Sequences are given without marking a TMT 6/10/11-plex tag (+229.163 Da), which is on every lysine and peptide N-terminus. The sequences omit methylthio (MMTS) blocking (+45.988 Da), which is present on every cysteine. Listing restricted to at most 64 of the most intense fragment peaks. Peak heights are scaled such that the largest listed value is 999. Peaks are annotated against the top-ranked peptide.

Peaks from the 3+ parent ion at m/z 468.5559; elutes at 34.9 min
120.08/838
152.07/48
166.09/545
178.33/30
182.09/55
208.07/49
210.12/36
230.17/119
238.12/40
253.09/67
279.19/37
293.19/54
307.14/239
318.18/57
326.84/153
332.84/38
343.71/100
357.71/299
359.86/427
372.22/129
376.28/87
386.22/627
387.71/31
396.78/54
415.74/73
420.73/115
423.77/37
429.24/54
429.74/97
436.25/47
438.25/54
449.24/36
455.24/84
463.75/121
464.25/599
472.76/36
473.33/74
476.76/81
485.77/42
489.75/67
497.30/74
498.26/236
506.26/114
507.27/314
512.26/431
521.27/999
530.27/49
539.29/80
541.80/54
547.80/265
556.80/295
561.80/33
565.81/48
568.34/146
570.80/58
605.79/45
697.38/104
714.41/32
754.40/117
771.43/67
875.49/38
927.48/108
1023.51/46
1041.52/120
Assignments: 166.09 y1 +F, 293.19 b4(2+), 714.41 b5 +E, 357.71 b5(2+), 771.43 b6 +G, 386.22 b6(2+), 429.74 b7(2+) +S, 497.30 b3-17, 568.34 b4-17, 697.38 b5-17, 754.40 b6-17, 420.73 b7-18(2+), 927.48 b8-98, 464.25 b8-98(2+), 1041.52 b9-98, 521.27 b9-98(2+), 570.80 b10-98(2+), 120.08 imm F, 230.17 whole tag
Best match: RAGAEGSS[Phospho]NVF, 65% / RAGAEGS[Phospho]SNVF, 35%
Localization is not certain.
Protein match: Myosin regulatory light chain 11 (Myl11, P97457)
Residues: 9-19
Neutral mass: 1402.646 Da

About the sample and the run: Species: Mus musculus. Tissue proteins extracted, trypsin digested, TMT 10-plex labeled and pooled; acetyl-lysine immunoaffinity enrichment, then TiO2 phosphopeptide enrichment of flow-through; 2D nanoLC-MS/MS on Dionex UltiMate 3000 with Orbitrap Fusion Lumos, MS2 quantification. Sample details: strain: C57BL/6J; material: quadriceps muscle; extract: TiO2 phosphopeptide enrichment (acetyl-lysine flow-through); sex: male; mixed groups: young, aged, aged + Corylin, pooled reference. Cleaved with trypsin. Source instrument: Orbitrap Fusion Lumos.